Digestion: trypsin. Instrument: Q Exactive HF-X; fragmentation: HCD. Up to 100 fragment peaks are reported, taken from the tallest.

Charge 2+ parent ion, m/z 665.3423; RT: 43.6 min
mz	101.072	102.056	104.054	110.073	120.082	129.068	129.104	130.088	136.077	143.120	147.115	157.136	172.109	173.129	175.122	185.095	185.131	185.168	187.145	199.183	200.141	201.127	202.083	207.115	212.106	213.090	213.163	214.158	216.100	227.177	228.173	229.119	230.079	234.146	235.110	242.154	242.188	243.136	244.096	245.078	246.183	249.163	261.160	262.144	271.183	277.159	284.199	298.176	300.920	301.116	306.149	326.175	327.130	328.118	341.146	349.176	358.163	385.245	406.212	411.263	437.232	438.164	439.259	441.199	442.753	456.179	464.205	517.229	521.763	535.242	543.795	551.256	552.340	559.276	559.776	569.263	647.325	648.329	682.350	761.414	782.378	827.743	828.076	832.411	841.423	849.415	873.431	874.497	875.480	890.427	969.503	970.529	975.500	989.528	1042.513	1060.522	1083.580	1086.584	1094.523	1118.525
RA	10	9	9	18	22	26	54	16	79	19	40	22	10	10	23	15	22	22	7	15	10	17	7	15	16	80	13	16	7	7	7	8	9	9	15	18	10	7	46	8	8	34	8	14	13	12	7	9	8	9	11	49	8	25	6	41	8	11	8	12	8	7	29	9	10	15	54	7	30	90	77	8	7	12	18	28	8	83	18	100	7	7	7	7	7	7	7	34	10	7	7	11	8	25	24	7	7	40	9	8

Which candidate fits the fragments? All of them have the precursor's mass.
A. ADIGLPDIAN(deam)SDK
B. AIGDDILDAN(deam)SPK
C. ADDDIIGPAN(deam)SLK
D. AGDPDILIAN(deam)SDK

Option D, AGDPDILIAN(deam)SDK. Matches (b and y ions) = 7 for A, 3 for B, 1 for C and 17 for D.

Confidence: high, 99%
Fragment ions: a2 at 101.072; b2 at 129.068; y1-H2O at 129.104; y1-NH3 at 130.088; y1 at 147.115; internal-IA-CO at 157.136; internal-DP-CO at 185.095; internal-IA at 185.131; internal-IL-CO at 199.183; internal-DI-CO at 201.127; internal-DP at 213.090; a3 at 216.100; internal-IL at 227.177; internal-DI at 229.119; b3 at 244.096; y2 at 262.144; internal-PDI at 326.175; internal-DPD at 328.118; b4 at 341.146; y3 at 349.176; b5-H2O at 438.164; internal-PDIL at 439.259; b5 at 456.179; y4 at 464.205; y5-H2O at 517.229; y5 at 535.242; y10^2 at 543.795; b6-H2O at 551.256; b6 at 569.263; y6 at 648.329; b7 at 682.350; y7 at 761.414; y8 at 874.497; y9 at 989.528; y10 at 1086.584